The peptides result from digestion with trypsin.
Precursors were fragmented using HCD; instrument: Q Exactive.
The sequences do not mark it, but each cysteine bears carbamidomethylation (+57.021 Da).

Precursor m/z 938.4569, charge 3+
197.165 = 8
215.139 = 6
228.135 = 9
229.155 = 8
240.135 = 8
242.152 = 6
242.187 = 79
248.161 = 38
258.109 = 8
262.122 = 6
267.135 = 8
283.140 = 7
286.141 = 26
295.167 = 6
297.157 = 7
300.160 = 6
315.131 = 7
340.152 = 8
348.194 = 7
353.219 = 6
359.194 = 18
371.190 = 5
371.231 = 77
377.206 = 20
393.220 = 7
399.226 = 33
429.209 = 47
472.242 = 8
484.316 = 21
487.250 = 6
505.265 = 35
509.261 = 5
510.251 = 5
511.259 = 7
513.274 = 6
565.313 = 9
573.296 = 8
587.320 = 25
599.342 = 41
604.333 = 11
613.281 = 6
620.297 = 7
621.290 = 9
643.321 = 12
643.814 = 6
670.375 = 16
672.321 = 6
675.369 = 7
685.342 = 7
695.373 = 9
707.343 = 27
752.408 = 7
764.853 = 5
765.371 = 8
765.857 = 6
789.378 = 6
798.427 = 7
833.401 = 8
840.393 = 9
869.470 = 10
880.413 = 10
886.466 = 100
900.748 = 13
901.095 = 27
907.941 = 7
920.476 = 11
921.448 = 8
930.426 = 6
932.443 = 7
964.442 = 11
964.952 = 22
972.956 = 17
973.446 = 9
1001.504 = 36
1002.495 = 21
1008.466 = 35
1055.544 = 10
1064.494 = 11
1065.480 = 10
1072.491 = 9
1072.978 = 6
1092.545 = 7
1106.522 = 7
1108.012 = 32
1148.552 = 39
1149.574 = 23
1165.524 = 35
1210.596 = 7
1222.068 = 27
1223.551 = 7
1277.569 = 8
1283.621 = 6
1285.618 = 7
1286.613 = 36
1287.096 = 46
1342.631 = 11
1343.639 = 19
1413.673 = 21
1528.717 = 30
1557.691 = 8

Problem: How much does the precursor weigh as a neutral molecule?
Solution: It comes to 2812.349 Da, via (m/z − 1.00728) × 3.

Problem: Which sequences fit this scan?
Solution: LKELDAQAADMVDAGHFDPNAVQETK
Estimated confidence: 0.99

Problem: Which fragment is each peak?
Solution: 228.135 is internal VQ, 242.187 is b2, 248.161 is y2, 258.109 is internal QE, 283.140 is internal PNA, 286.141 is internal VDA, 315.131 is internal DAQ, 353.219 is b3-H2O, 359.194 is y3-H2O, 371.231 is b3, 377.206 is y3, 484.316 is b4, 487.250 is y4-H2O, 505.265 is y4, 599.342 is b5, 604.333 is y5, 643.321 is b12++, 670.375 is b6, 675.369 is y6, 707.343 is y13++, 764.853 is y14++, 798.427 is b7, 833.401 is b16++, 869.470 is b8, 886.466 is y8, 932.443 is parent-H2O+++, 964.442 is b18++, 964.952 is b18++ isotope, 972.956 is y18++, 1001.504 is y9, 1008.466 is y19++, 1055.544 is b10, 1072.491 is y20++, 1108.012 is y21++, 1148.552 is y10, 1165.524 is y22++, 1222.068 is y23++, 1277.569 is y24-H2O++, 1283.621 is b24++, 1285.618 is y11, 1342.631 is y12, 1413.673 is y13, 1528.717 is b15

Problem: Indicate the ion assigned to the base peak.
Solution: The peak at m/z 886.466 is y8: the last 8 residues (PNAVQETK), charge 1+.

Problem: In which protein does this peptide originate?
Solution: Spectrin beta chain (NEMVEDRAFT_v1g165235, A7S1C0), residues 1416 to 1441.